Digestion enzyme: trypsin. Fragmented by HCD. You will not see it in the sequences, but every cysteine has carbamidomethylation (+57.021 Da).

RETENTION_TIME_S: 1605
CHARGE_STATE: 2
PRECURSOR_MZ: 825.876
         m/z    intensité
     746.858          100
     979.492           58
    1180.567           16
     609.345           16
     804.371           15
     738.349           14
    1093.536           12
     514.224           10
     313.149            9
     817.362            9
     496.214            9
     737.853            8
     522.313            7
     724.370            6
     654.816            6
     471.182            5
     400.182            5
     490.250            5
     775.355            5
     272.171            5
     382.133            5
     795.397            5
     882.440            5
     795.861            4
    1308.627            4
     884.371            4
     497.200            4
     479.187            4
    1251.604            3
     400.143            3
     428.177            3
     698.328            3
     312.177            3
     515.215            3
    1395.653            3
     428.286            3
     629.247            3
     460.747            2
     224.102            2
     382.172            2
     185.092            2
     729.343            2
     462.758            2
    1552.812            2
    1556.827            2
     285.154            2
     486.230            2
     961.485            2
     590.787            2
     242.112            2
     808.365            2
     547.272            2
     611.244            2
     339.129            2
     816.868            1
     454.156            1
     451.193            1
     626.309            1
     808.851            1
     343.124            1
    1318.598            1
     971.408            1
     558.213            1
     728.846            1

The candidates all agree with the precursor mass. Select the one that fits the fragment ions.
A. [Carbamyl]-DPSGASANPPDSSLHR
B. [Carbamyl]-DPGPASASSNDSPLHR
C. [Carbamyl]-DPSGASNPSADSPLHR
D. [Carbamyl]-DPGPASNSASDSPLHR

C, that is, [Carbamyl]-DPSGASNPSADSPLHR.

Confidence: secure, 99%
Fragment ions: 312.177 = y(2), 522.313 = y(4), 609.345 = y(5), 724.370 = y(6), 882.440 = y(8), 979.492 = y(9), 490.250 = y(9)++, 1093.536 = y(10), 547.272 = y(10)++, 1180.567 = y(11), 590.787 = y(11)++, 1251.604 = y(12), 626.309 = y(12)++, 1308.627 = y(13), 654.816 = y(13)++, 1395.653 = y(14), 698.328 = y(14)++, 746.858 = y(15)++, 343.124 = b(3), 400.143 = b(4), 471.182 = b(5), 558.213 = b(6), 961.485 = y(9)-H2O, 737.853 = y(15)-H2O++, 738.349 = y(15)-NH3++, 382.133 = b(4)-H2O, 816.868 = parent-H2O++, 817.362 = parent-NH3++, 185.092 = internal PS, 224.102 = internal PSG-H2O, 242.112 = internal PSG, 313.149 = internal PSGA, 400.182 = internal PSGAS, 514.224 = internal PSGASN